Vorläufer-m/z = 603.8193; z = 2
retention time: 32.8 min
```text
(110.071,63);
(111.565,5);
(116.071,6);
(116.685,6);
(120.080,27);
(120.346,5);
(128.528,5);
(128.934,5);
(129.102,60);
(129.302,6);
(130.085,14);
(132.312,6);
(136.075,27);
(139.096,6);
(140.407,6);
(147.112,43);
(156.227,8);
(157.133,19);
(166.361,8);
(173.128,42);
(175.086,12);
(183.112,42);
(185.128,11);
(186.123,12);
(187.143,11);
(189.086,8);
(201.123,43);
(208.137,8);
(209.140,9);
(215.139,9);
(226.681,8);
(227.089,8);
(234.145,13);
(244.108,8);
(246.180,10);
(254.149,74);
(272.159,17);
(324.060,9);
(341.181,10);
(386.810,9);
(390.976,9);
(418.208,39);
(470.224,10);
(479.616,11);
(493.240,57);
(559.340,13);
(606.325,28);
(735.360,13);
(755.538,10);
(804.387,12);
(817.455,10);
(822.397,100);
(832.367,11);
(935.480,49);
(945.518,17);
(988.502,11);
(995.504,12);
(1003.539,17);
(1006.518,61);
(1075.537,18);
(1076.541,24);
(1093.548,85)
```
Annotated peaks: y1 +K 147.112, y2 +S 234.145, y4 +GW[Oxidation] 493.240, y5 +I 606.325, y6 +E 735.360, y7 +S 822.397, y8 +L 935.480, y9 +A 1006.518, y10 +S 1093.548, b2 +IS 201.123, b3 +A 272.159, y1-H2O 129.102, y1-NH3 130.085, y3-H2O 418.208, y7-H2O 804.387, y9-H2O 988.502, y10-H2O 1075.537, b2-H2O 183.112, b3-H2O 254.149, a2 173.128, internal AL-CO 157.133, internal AL 185.128, y10-H2O M+1 1076.541
Peptide candidates:
1. ISALSEIGW[Oxidation]SK: 75%

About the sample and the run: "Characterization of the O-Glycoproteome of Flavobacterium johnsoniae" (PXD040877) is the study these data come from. Organism(s): Flavobacterium johnsoniae UW101. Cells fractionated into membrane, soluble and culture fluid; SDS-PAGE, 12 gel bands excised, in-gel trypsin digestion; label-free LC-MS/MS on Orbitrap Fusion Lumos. Recorded for this sample: strain: UW101; extract: SDS-PAGE gel bands, trypsin digest. The digest was prepared with trypsin. Instrument | Orbitrap Fusion Lumos.